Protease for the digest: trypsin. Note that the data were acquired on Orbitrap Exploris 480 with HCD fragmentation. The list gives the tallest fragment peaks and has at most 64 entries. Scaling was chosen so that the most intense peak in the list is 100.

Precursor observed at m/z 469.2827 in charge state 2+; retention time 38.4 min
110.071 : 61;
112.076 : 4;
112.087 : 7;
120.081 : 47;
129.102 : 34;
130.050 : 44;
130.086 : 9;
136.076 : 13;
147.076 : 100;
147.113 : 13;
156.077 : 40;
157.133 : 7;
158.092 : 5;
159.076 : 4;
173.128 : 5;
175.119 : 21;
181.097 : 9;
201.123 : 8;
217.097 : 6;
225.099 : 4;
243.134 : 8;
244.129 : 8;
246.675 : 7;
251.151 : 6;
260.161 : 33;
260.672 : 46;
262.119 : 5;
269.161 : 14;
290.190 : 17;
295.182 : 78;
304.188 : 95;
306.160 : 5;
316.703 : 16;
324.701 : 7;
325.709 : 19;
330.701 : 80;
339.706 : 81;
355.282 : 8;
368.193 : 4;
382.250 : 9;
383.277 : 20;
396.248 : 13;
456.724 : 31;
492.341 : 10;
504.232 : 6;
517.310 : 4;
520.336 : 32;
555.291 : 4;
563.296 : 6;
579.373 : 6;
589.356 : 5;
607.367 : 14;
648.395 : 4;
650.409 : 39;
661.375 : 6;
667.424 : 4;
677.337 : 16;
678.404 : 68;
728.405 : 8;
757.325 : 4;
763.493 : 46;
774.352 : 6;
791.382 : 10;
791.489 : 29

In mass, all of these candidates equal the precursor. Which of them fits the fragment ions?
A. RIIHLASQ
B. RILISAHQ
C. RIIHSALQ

C, which is RIIHSALQ. b and y ions matched to peaks: 7 for A, 5 for B and 12 for C.

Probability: 0.95
Peak assignments: 110.071 is imm(H), 112.087 is imm(R-NH3), 130.050 is y1-NH3, 147.076 is y1, 159.076 is internal-SA, 225.099 is internal-HS, 243.134 is y2-NH3, 251.151 is internal-IH, 260.161 is y2, 260.672 is b4++, 295.182 is b5-H2O++, 304.188 is b5++, 330.701 is b6-H2O++, 339.706 is b6++, 355.282 is a3, 383.277 is b3, 396.248 is b7++, 492.341 is a4, 520.336 is b4, 555.291 is y5, 579.373 is a5, 589.356 is b5-H2O, 607.367 is b5, 650.409 is a6, 661.375 is b6-NH3, 678.404 is b6, 763.493 is a7, 791.489 is b7